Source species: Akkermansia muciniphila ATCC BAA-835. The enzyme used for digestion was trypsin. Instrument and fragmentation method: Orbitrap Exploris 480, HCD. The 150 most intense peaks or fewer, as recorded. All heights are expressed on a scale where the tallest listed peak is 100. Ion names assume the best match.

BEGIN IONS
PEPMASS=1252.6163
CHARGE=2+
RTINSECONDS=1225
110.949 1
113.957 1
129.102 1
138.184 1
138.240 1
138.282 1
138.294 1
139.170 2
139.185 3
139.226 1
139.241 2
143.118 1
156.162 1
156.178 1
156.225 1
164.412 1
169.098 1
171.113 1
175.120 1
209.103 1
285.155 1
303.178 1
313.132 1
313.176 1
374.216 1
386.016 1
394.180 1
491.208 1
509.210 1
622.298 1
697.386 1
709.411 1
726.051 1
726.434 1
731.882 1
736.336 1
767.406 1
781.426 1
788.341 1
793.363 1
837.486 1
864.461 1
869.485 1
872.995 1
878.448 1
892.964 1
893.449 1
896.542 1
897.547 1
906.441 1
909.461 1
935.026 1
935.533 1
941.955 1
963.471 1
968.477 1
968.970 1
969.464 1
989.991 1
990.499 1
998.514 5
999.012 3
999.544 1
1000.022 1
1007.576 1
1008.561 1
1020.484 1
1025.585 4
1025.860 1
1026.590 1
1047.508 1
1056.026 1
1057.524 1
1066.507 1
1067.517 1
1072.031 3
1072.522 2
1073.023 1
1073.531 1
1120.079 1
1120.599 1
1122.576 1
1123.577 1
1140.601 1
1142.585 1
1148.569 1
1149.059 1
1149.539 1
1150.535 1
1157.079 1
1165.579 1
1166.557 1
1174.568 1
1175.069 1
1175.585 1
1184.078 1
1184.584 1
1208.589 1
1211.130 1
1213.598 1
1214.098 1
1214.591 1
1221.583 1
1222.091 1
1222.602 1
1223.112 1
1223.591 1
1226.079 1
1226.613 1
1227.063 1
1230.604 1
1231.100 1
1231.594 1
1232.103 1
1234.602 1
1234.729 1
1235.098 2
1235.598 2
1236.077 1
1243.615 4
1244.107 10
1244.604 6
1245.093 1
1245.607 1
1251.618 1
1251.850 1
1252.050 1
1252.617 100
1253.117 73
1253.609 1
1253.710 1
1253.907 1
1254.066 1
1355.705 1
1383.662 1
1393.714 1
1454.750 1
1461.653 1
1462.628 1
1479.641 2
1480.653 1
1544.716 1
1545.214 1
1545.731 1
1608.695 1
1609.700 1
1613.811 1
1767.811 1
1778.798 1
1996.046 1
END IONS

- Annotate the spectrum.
  175.120 y1+ +R, 303.178 y3+ +AG, 374.216 y4+ +A, 726.434 y7+ +PVR, 896.542 y9+ +GL, 1025.585 y10+ +E, 1140.601 y11+ +D, 1355.705 y13+ +NT, 1996.046 y20+, 998.514 y20++, 1056.026 y21++ +D, 1148.569 y23++ +GQ, 1184.078 y24++ +A, 209.103 b2+ +HA, 394.180 b4+ +GQ, 509.210 b5+ +D, 622.298 b6+ +L, 736.336 b7+ +N, 793.363 b8+ +G, 906.441 b9+ +I, 963.471 b10+ +G, 1020.484 b11+ +G, 1149.539 b12+ +E, 1479.641 b15+ +NTD, 1608.695 b16+ +E, 1778.798 b18+ +GL, 1165.579 b24++, 709.411 y7-NH3+, 1007.576 y10-H2O+, 1008.561 y10-NH3+, 1123.577 y11-NH3+, 989.991 y20-NH3++, 1047.508 y21-NH3++, 1175.585 y24-NH3++, 491.208 b5-H2O+, 1461.653 b15-H2O+, 1462.628 b15-NH3+, 878.448 a9+, 1243.615 p-H2O++, 1244.107 p-NH3++, 1252.617 p++, 143.118 internal GI-CO, 171.113 internal GI, 285.155 internal LNG, 897.547 y9+ isotope, 990.499 y20-NH3++ isotope, 999.012 y20++ isotope, 1026.590 y10+ isotope, 1150.535 b12+ isotope, 1184.584 y24++ isotope, 1244.604 p-NH3++ isotope, 1253.117 p++ isotope, 1253.609 p++ 2nd isotope, 1480.653 b15+ isotope, 1609.700 b16+ isotope

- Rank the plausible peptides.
  HAGQDLNGIGGENTDEGLPVRAAGR (prob. 0.99)

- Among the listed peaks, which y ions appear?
  y1, y3, y4, y7, y9, y10, y11, y13, y20, y21, y23 and y24.

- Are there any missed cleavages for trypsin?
  Cleavage was missed after R21, for a total of 1.

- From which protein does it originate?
  Peptidase M23 (Amuc_0253, B2UME7), residues 106 to 130.

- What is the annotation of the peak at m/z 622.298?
  That peak, m/z 622.298, is b6+: the first 6 residues (HAGQDL), charge 1+.